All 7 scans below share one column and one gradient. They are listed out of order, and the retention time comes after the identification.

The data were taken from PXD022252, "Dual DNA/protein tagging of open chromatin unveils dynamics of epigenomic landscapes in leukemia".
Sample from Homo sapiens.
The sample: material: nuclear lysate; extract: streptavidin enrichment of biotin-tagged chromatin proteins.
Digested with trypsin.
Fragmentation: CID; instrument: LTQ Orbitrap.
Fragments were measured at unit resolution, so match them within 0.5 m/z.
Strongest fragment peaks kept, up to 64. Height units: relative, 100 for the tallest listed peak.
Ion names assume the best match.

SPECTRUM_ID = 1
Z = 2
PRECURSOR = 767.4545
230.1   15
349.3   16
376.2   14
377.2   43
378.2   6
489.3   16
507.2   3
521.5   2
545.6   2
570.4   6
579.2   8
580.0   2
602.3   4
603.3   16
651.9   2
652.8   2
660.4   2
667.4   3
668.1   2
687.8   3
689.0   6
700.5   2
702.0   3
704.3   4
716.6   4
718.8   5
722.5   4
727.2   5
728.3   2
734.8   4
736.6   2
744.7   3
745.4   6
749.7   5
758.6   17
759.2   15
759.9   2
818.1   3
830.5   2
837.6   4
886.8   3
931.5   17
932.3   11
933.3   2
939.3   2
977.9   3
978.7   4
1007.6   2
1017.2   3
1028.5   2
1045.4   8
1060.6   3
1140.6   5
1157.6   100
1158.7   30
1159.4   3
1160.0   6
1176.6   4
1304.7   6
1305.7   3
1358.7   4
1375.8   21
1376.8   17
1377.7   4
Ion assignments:
m/z 349.3: a1
m/z 376.2: y1
m/z 377.2: b1
m/z 378.2: b1 iso1
m/z 489.3: y2
m/z 579.2: y8^2+
m/z 602.3: y3
m/z 603.3: b3
m/z 704.3: b4
m/z 716.6: y4
m/z 758.6: precursor-18^2+
m/z 759.2: precursor-17^2+
m/z 830.5: y5
m/z 931.5: y6
m/z 1028.5: b7-17
m/z 1045.4: b7
m/z 1060.6: y7
m/z 1157.6: y8
m/z 1158.7: y8 iso1
ID: [TMT6plex]-FPETNNILK[TMT6plex]
Match confidence: confident
tR = 50.4 min

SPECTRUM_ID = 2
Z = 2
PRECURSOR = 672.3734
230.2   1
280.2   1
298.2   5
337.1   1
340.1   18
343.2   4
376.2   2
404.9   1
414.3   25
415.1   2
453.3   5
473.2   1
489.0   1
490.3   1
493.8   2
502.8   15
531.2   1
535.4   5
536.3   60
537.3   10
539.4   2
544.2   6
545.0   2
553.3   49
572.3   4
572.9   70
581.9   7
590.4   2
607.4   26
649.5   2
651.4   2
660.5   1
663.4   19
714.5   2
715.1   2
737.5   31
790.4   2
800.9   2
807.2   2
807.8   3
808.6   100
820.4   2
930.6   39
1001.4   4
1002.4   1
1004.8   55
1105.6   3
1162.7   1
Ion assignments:
m/z 340.1: y3
m/z 343.2: b1
m/z 414.3: b2
m/z 415.1: b2 iso1
m/z 536.3: y5
m/z 537.3: y5 iso1
m/z 590.4: b4-18
m/z 607.4: y6
m/z 663.4: precursor-18^2+
m/z 737.5: b5
m/z 808.6: b6
m/z 930.6: y9
m/z 1001.4: y10
m/z 1002.4: y10 iso1
m/z 1004.8: b8
m/z 1105.6: b9
m/z 1162.7: b10
ID: [TMT6plex]-IAPPEAPVTGY
Match confidence: confident
tR = 47.3 min

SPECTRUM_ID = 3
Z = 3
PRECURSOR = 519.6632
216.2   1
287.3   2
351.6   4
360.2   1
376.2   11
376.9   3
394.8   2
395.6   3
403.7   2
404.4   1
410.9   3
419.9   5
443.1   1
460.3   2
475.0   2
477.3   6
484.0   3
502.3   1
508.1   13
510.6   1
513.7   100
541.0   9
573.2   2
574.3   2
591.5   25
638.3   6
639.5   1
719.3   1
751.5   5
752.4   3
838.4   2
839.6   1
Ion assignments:
m/z 376.2: y1
m/z 403.7: y5^2+
m/z 410.9: b6-18^2+
m/z 419.9: b6^2+
m/z 477.3: y2
m/z 484.0: b7^2+
m/z 513.7: precursor-18^3+
m/z 541.0: b8^2+
m/z 574.3: y3-17
m/z 591.5: b9^2+
m/z 638.3: b4
m/z 639.5: b4 iso1
m/z 751.5: b5
m/z 752.4: b5 iso1
ID: [TMT6plex]-PVLVLSQNTK[TMT6plex]
Match confidence: confident
tR = 44.4 min

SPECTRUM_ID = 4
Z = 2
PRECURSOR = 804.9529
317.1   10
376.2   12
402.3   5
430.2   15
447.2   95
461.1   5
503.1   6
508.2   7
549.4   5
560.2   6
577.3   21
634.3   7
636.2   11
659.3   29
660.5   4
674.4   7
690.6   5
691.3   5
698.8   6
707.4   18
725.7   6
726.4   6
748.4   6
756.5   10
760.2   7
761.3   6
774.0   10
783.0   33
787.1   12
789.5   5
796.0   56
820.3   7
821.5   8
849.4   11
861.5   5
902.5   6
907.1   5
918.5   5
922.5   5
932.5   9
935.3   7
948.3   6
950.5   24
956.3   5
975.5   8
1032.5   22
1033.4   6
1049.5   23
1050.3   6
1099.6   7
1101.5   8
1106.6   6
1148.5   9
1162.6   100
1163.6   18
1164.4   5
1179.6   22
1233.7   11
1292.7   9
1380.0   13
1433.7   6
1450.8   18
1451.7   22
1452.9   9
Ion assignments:
m/z 317.1: b1
m/z 376.2: y1
m/z 402.3: a2
m/z 430.2: b2
m/z 447.2: y2
m/z 549.4: a3
m/z 577.3: b3
m/z 634.3: b4
m/z 659.3: y4
m/z 660.5: y4 iso1
m/z 674.4: b5-17
m/z 691.3: b5
m/z 748.4: b6
m/z 796.0: precursor-18^2+
m/z 821.5: a7
m/z 849.4: b7
m/z 861.5: y6
m/z 918.5: y7
m/z 922.5: a8
m/z 932.5: b8-18
m/z 950.5: b8
m/z 975.5: y8
m/z 1032.5: y9
m/z 1033.4: y9 iso1
m/z 1162.6: b10
m/z 1163.6: b10 iso1
m/z 1179.6: y10
m/z 1233.7: b11
m/z 1292.7: y11
ID: [TMT6plex]-SLFGGGTTPDAK[TMT6plex]
Match confidence: confident
tR = 31.8 min

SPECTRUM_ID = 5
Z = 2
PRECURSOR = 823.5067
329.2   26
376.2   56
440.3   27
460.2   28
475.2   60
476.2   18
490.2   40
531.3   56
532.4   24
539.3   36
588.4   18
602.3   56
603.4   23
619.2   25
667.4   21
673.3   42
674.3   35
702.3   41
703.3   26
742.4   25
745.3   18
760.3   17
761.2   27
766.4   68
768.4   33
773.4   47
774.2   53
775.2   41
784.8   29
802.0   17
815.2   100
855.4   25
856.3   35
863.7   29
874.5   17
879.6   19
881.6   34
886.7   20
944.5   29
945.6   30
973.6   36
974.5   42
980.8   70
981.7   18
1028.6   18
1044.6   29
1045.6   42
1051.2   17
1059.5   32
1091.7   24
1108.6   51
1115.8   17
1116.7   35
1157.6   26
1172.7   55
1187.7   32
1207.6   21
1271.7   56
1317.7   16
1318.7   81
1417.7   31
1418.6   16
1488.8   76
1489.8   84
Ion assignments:
m/z 329.2: b1
m/z 376.2: y1
m/z 460.2: b2
m/z 475.2: y2
m/z 476.2: y2 iso1
m/z 531.3: b3
m/z 532.4: b3 iso1
m/z 588.4: y3
m/z 602.3: b4
m/z 603.4: b4 iso1
m/z 673.3: b5
m/z 702.3: y4
m/z 742.4: b6-18
m/z 760.3: b6
m/z 773.4: y5
m/z 855.4: b7-18
m/z 886.7: y6
m/z 944.5: b8
m/z 973.6: y7
m/z 1044.6: y8
m/z 1115.8: y9
m/z 1317.7: y11
ID: [TMT6plex]-VMAAASIANIVK[TMT6plex]
Match confidence: confident
tR = 68.3 min

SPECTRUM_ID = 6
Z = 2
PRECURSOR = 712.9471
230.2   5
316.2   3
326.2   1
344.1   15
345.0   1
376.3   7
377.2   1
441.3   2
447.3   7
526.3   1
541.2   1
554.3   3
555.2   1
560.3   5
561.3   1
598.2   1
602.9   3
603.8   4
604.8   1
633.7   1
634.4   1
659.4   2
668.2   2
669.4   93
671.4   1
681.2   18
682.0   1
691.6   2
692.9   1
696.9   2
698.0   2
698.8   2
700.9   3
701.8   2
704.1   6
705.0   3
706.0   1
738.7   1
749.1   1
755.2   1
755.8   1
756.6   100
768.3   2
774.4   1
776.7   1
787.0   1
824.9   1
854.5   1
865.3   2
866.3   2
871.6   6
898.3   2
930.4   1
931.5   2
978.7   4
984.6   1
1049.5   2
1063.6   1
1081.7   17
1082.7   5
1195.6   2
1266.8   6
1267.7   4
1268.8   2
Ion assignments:
m/z 316.2: a1
m/z 344.1: b1
m/z 376.3: y1
m/z 377.2: y1 iso1
m/z 447.3: y2
m/z 554.3: b3
m/z 555.2: b3 iso1
m/z 560.3: y3
m/z 561.3: y3 iso1
m/z 669.4: b4
m/z 704.1: precursor-18^2+
m/z 756.6: y5
m/z 871.6: y6
m/z 978.7: b7
m/z 1049.5: b8
m/z 1081.7: y8
m/z 1082.7: y8 iso1
ID: [TMT6plex]-NPLDPVLAK[TMT6plex]
Match confidence: confident
tR = 49.5 min

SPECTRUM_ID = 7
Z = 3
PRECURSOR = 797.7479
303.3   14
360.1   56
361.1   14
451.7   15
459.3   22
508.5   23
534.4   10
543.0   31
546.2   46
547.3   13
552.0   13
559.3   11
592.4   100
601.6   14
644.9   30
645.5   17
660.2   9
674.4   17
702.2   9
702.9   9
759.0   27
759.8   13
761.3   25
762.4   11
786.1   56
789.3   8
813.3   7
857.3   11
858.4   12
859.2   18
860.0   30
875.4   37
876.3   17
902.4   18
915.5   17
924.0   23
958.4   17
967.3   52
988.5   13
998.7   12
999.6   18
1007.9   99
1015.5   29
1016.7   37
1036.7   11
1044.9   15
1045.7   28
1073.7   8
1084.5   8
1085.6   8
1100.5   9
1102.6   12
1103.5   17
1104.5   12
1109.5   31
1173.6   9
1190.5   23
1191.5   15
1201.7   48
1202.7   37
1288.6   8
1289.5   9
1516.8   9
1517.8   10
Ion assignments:
m/z 360.1: y4
m/z 361.1: y4 iso1
m/z 459.3: y5
m/z 546.2: y6
m/z 547.3: y6 iso1
m/z 559.3: b3
m/z 644.9: b10^2+
m/z 645.5: y13^2+
m/z 660.2: b4
m/z 674.4: y7
m/z 702.2: b11^2+
m/z 759.0: b12^2+
m/z 761.3: y8
m/z 762.4: y8 iso1
m/z 858.4: y9-17
m/z 875.4: y9
m/z 876.3: y9 iso1
m/z 902.4: b6
m/z 967.3: b16^2+
m/z 988.5: y10
m/z 1015.5: b7
m/z 1016.7: b17^2+
m/z 1044.9: b18^2+
m/z 1073.7: b19^2+
m/z 1084.5: b8-18
m/z 1085.6: b8-17
m/z 1102.6: b8
m/z 1103.5: y11
m/z 1104.5: y11 iso1
m/z 1109.5: b20^2+
m/z 1173.6: a9 or y12-17
m/z 1190.5: y12
m/z 1191.5: y12 iso1
m/z 1201.7: b9
m/z 1202.7: b9 iso1
m/z 1288.6: b10
m/z 1289.5: y13
m/z 1516.8: b12
m/z 1517.8: b12 iso1
ID: [TMT6plex]-SEITNQLSVSDINSQSVGGAR
Match confidence: confident
tR = 41.7 min